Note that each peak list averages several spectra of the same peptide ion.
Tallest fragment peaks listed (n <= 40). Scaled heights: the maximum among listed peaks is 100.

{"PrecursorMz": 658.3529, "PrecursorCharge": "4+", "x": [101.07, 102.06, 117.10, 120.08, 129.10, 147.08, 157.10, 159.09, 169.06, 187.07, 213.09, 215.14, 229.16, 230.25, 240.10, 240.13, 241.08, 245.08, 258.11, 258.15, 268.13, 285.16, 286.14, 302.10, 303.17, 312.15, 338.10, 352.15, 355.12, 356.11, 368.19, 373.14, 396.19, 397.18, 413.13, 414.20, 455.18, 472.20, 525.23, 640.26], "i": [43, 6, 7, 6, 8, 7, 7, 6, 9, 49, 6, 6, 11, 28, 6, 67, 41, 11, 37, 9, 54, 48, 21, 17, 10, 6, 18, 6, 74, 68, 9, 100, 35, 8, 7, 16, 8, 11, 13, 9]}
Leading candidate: EISVPAAISAWLGVTEPAMYGINLK, low, 60%
Peak labels: a1 at 102.06, y1-H2O at 129.10, imm. W at 159.09, a2 at 215.14, b3-H2O at 312.15

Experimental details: Organism of origin: Escherichia coli. Fragment ions were generated by HCD.